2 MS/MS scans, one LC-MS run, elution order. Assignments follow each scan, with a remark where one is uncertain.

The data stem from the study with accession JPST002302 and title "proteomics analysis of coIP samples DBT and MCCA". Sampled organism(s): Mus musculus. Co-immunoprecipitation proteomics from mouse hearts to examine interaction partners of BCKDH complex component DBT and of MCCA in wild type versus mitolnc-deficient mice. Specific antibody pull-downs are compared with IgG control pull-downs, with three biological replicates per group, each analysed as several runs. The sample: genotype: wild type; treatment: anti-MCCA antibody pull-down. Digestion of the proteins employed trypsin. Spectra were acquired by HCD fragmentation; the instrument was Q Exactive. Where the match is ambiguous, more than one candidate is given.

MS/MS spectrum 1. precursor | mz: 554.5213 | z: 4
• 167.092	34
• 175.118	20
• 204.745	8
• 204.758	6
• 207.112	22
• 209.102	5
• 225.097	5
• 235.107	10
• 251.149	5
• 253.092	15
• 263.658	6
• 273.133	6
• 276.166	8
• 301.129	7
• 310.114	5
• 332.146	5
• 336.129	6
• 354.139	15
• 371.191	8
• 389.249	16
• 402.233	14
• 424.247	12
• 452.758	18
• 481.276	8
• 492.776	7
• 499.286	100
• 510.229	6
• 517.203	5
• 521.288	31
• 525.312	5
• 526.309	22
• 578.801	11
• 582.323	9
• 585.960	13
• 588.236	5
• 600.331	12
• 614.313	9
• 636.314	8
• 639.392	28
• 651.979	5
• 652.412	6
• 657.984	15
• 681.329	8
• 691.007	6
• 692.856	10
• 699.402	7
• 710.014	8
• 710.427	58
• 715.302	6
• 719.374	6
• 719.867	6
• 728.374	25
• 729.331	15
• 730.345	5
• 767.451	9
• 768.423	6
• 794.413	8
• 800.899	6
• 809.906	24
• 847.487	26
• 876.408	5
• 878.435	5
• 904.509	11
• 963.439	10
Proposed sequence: SGVTDHYALDDH[Carbamidomethyl]HALHLTR (prob. 40%) / SGVTDHYALDDHH[Carbamidomethyl]ALHLTR (prob. 30%)
Peak identities, assuming the first:
• 167.092	34 <?>
• 175.118	20 <y(1)>
• 204.745	8 <?>
• 204.758	6 <?>
• 207.112	22 <internal YA-CO>
• 209.102	5 <internal HA>
• 225.097	5 <internal DH-CO>
• 235.107	10 <internal YA>
• 251.149	5 <internal LH>
• 253.092	15 <internal DH>
• 263.658	6 <y(4)^2>
• 273.133	6 <internal HY-CO>
• 276.166	8 <y(2)>
• 301.129	7 <internal HY>
• 310.114	5 <internal DH[Carbamidomethyl]>
• 332.146	5 <internal H[Carbamidomethyl]H>
• 336.129	6 <internal TDH-H2O>
• 354.139	15 <internal TDH>
• 371.191	8 <?>
• 389.249	16 <y(3)>
• 402.233	14 <?>
• 424.247	12 <y(7)^2>
• 452.758	18 <?>
• 481.276	8 <?>
• 492.776	7 <?>
• 499.286	100 <?>
• 510.229	6 <?>
• 517.203	5 <internal TDHY>
• 521.288	31 <y(8)^2>
• 525.312	5 <?>
• 526.309	22 <y(4)>
• 578.801	11 <y(9)^2>
• 582.323	9 <?>
• 585.960	13 <y(14)^3>
• 588.236	5 <?>
• 600.331	12 <?>
• 614.313	9 <?>
• 636.314	8 <y(10)^2>
• 639.392	28 <y(5)>
• 651.979	5 <?>
• 652.412	6 <?>
• 657.984	15 <y(16)^3>
• 681.329	8 <?>
• 691.007	6 <y(17)^3>
• 692.856	10 <y(11)^2>
• 699.402	7 <?>
• 710.014	8 <y(18)^3>
• 710.427	58 <y(6)>
• 715.302	6 <?>
• 719.374	6 <y(12)-H2O^2>
• 719.867	6 <y(12)-NH3^2>
• 728.374	25 <y(12)^2>
• 729.331	15 <?>
• 730.345	5 <?>
• 767.451	9 <?>
• 768.423	6 <?>
• 794.413	8 <?>
• 800.899	6 <y(13)-H2O^2>
• 809.906	24 <y(13)^2>
• 847.487	26 <y(7)>
• 876.408	5 <?>
• 878.435	5 <y(14)^2>
• 904.509	11 <?>
• 963.439	10 <?>

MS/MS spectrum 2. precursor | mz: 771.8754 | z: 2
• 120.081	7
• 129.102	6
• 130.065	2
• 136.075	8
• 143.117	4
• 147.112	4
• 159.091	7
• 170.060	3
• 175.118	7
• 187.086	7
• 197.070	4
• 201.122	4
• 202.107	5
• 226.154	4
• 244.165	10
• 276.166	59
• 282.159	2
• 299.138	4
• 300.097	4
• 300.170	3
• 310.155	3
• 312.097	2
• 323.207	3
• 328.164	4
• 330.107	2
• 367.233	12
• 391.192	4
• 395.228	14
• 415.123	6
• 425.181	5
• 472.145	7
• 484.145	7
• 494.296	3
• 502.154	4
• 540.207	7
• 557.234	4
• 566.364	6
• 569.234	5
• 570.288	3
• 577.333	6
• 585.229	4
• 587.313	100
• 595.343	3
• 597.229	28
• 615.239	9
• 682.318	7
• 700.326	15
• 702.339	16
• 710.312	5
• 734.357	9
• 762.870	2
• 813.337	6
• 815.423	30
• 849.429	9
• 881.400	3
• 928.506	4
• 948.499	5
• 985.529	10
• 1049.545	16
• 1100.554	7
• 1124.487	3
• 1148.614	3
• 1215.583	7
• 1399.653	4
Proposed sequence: [Formyl]-LWDDGIIDPVDTR (prob. 75%)
Peak identities:
• 120.081	7 <?>
• 129.102	6 <?>
• 130.065	2 <?>
• 136.075	8 <?>
• 143.117	4 <?>
• 147.112	4 <?>
• 159.091	7 <Imm-W>
• 170.060	3 <?>
• 175.118	7 <y(1)>
• 187.086	7 <?>
• 197.070	4 <?>
• 201.122	4 <?>
• 202.107	5 <?>
• 226.154	4 <?>
• 244.165	10 <?>
• 276.166	59 <y(2)>
• 282.159	2 <?>
• 299.138	4 <?>
• 300.097	4 <?>
• 300.170	3 <a(2)>
• 310.155	3 <b(2)-H2O>
• 312.097	2 <?>
• 323.207	3 <?>
• 328.164	4 <b(2)>
• 330.107	2 <?>
• 367.233	12 <?>
• 391.192	4 <y(3)>
• 395.228	14 <?>
• 415.123	6 <?>
• 425.181	5 <b(3)-H2O>
• 472.145	7 <?>
• 484.145	7 <?>
• 494.296	3 <?>
• 502.154	4 <?>
• 540.207	7 <b(4)-H2O>
• 557.234	4 <?>
• 566.364	6 <?>
• 569.234	5 <?>
• 570.288	3 <y(5)-NH3>
• 577.333	6 <?>
• 585.229	4 <?>
• 587.313	100 <y(5)>
• 595.343	3 <?>
• 597.229	28 <b(5)-H2O>
• 615.239	9 <b(5)>
• 682.318	7 <?>
• 700.326	15 <?>
• 702.339	16 <y(6)>
• 710.312	5 <b(6)-H2O>
• 734.357	9 <?>
• 762.870	2 <parent-H2O^2>
• 813.337	6 <?>
• 815.423	30 <y(7)>
• 849.429	9 <?>
• 881.400	3 <?>
• 928.506	4 <y(8)>
• 948.499	5 <?>
• 985.529	10 <y(9)>
• 1049.545	16 <?>
• 1100.554	7 <y(10)>
• 1124.487	3 <?>
• 1148.614	3 <?>
• 1215.583	7 <y(11)>
• 1399.653	4 <?>